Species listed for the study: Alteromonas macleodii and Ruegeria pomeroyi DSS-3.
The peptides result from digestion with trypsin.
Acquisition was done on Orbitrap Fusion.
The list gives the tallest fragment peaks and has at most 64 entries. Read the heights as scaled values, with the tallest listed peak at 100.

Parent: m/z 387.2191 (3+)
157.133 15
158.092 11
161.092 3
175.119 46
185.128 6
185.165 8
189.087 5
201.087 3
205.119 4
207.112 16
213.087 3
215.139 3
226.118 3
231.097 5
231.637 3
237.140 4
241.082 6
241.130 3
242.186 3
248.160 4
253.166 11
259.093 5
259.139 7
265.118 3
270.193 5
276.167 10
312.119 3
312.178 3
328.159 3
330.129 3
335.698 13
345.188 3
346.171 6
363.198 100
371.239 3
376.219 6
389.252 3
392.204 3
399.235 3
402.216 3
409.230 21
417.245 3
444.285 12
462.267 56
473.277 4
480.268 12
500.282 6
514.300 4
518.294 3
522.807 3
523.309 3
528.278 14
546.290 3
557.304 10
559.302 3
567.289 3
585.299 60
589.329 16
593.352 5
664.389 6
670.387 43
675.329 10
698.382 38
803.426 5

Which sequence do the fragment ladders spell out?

Taking the precursor at m/z 387.2191 with its charge of 3+, we get a neutral mass of 1158.635 Da.

From the C-terminus, the y series, with water plus one proton (19.018) as its origin:
y1 175.119: +156.101 = R
y2 276.167: +101.048 = T
y3 363.198: +87.031 = S
y4 462.267: +99.069 = V
The whole peptide (MH+) lies 697.38 above the last y ion, matching a gap that this step does not resolve

b series from the N-terminal end, starting value H+ (1.007):
b2 270.193: +269.186 = a mass that would fit L/I + R
b3 399.235: +129.042 = E
b4 528.278: +129.043 = E
b5 585.299: +57.021 = G
b6 698.382: +113.083 = L/I

From these steps alone: <269.186>EEGLVSTR. L is written for L/I.

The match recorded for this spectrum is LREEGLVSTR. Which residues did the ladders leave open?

LR accounts for the 269.186 gap (calc. 269.185).
Its calculated mass is 1158.636 Da, and the precursor gives 1158.635.

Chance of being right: 99%
Ion assignments: y3 = 363.198, b5 = 585.299, y4 = 462.267, y1 = 175.119, a6 = 670.387, b6 = 698.382, b4 = 528.278, b2-NH3 = 253.166, y1-NH3 = 158.092, a5 = 557.304, y2 = 276.167, y2-NH3 = 259.139, a4 = 500.282, y3-NH3 = 346.171, int. EE-H2O = 241.082, int. ST = 189.087, b2 = 270.193, int. EE = 259.093, int. EE-CO = 231.097, y3-H2O = 345.188, b3 = 399.235, int. ST-CO = 161.092, a3 = 371.239, b5-H2O = 567.289, y4^2 = 231.637
Likely interfering peptide: AYEEALAPHR (3+, m/z 386.20): y2 = 312.178, y3 = 409.230, y4 = 480.268, y5 = 593.352, y6 = 664.389